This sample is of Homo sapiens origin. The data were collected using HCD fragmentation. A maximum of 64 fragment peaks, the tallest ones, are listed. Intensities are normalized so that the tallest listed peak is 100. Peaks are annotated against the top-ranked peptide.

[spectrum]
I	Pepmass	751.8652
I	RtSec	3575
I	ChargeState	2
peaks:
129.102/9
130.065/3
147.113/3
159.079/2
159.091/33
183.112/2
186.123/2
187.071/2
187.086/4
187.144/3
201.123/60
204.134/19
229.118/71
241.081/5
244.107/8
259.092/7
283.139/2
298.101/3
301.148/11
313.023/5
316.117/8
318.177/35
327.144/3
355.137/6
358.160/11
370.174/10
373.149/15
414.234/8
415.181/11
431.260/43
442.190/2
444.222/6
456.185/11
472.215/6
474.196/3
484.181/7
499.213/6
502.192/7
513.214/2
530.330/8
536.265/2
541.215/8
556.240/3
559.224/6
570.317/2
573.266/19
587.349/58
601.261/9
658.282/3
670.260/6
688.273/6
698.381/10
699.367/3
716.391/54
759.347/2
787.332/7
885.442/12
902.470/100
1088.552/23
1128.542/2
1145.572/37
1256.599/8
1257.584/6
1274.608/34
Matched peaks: y1 +K = 147.113, y2 +G = 204.134, y3 +N = 318.177, y4 +L = 431.260, y5 +V = 530.330, y6 +G = 587.349, y7 +E = 716.391, y8 +W = 902.470, y9 +W = 1088.552, y10 +G = 1145.572, y11 +E = 1274.608, b2 +VE = 229.118, b3 +E = 358.160, b4 +G = 415.181, b5 +W = 601.261, b6 +W = 787.332, y1-H2O = 129.102, y2-H2O = 186.123, y3-NH3 = 301.148, y4-NH3 = 414.234, y6-NH3 = 570.317, y7-H2O = 698.381, y7-NH3 = 699.367, y8-NH3 = 885.442, y9-NH3++ = 536.265, y10-NH3 = 1128.542, y11-H2O = 1256.599, y11-NH3 = 1257.584, a2 = 201.123, a5 = 573.266, a6 = 759.347, int(EG) = 187.071, int(EE-H2O) = 241.081, int(GW) = 244.107, int(EE) = 259.092, int(EGW-H2O) = 355.137, int(EGW) = 373.149, int(WEGV) = 472.215, int(EEGW) = 502.192, int(EGWW) = 559.224, imm W = 159.091
Interpretation: VEEGWWEGVLNGK
Confidence: confident
Other possibilities: none
Modifications: none
Formula: C69H99N17O21
Calculated monoisotopic mass: 1501.7201 Da
Precursor error: -2.9 ppm
Matched intensity: 88%
Bond coverage: 11 of 12
Protein match: SH3 domain-containing kinase-binding protein 1 (SH3KBP1, Q96B97)
Protein's organism: Homo sapiens
Stretches of unproven order: V1-E2